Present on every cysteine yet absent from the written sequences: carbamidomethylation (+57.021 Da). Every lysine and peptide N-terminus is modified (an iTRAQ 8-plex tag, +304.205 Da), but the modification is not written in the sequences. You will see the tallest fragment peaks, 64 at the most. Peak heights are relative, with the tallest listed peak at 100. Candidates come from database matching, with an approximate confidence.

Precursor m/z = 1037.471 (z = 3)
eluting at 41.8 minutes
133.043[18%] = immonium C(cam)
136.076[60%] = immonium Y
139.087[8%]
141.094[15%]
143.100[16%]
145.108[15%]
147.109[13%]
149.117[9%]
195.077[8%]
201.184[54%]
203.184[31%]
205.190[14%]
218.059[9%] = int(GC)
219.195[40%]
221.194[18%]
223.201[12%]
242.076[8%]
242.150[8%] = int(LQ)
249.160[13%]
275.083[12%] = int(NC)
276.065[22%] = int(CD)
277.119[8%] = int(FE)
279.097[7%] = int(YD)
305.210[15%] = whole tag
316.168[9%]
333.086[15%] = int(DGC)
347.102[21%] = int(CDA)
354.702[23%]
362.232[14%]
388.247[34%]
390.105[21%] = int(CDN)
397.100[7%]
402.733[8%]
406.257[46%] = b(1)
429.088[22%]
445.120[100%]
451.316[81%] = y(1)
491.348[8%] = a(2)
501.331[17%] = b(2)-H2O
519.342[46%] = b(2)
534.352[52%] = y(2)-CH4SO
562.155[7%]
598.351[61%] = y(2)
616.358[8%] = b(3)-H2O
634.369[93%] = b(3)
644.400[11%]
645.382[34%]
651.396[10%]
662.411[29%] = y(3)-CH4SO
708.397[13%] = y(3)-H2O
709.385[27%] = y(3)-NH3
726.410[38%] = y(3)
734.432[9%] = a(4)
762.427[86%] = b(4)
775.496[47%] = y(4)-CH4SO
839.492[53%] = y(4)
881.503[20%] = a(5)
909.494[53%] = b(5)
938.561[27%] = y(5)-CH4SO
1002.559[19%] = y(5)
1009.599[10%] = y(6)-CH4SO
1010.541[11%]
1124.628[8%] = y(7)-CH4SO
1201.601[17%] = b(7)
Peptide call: TIDQFEYDGCDNCDAYLQM[+15.9949]K
Conf.: 99%
Elemental formula: C118[13C]14H200N32[15N]2O46S3
Theoretical neutral mass: 3109.3928 Da
Intensity explained: 66%

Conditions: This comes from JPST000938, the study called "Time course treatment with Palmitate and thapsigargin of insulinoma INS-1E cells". The sample comes from Rattus rattus. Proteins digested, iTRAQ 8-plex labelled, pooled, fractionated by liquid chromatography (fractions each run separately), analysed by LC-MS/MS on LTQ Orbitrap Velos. Experimental condition: material: INS-1E insulinoma cells; strain: INS-1E. The proteins were cleaved with trypsin. Instrument: LTQ Orbitrap Velos (fragmentation by HCD).